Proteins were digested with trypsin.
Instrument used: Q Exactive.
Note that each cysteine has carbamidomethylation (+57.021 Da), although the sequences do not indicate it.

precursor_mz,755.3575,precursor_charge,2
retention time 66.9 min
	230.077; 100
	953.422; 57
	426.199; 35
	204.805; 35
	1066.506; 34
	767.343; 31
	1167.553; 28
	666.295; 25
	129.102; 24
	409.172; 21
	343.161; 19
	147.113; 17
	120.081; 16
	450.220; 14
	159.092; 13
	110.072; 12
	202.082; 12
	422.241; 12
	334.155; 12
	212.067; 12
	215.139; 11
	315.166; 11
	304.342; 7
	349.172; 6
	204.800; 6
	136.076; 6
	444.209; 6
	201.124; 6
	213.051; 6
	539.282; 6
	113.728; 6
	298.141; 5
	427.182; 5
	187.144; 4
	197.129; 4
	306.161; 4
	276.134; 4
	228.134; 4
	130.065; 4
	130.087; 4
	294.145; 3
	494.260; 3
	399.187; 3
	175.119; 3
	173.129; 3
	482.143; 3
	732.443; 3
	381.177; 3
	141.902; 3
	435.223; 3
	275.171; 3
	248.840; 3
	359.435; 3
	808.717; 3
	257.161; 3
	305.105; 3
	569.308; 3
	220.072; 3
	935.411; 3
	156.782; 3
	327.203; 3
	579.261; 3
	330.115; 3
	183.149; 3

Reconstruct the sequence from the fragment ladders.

Precursor: m/z 755.3575; charge: 2+; neutral mass: 1508.700 Da.

In the y series, reading runs from the C-terminus and begins at water plus a proton (19.018):
y1 147.113: +128.095 = K
y3 349.172: +202.059 = a gap consistent with A + M, or D + S
y4 450.220: +101.048 = T
y5 579.261: +129.041 = E
y6 666.295: +87.034 = S
y7 767.343: +101.048 = T
y8 953.422: +186.079 = W
y9 1066.506: +113.084 = L/I
y10 1167.553: +101.047 = T
Taking the last y ion from MH+ leaves 342.15 = unidentified residues

Reading from the N-terminal end, the b series starts at a proton (1.007):
b2 230.077: +229.070 = a gap consistent with D + N
b3 343.161: +113.084 = L/I
b4 444.209: +101.048 = T

Combined: <229.070>LTLWTSET<202.059>K. These steps give only the mass of each gap. Mass does not tell L from I, so L stands for either.

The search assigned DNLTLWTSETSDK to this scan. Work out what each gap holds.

DN weighs 229.070, for the gap of 229.070.
SD weighs 202.059, for the gap of 202.059.
The whole peptide comes to 1508.699 Da, against 1508.700 measured.

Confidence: 99%
Assigned peaks:
y1 +K	147.113
y3 +SD	349.172
y4 +T	450.220
y5 +E	579.261
y6 +S	666.295
y7 +T	767.343
y8 +W	953.422
y9 +L	1066.506
y10 +T	1167.553
b2 +DN	230.077
b3 +L	343.161
b4 +T	444.209
y1-H2O	129.102
y1-NH3	130.087
y8-H2O	935.411
b2-H2O	212.067
b2-NH3	213.051
b4-H2O	426.199
b4-NH3	427.182
b5-H2O	539.282
a2	202.082
a3	315.166
internal LT-CO	187.144
internal LT-H2O	197.129
internal LT	215.139
internal NL	228.134
immonium W	159.092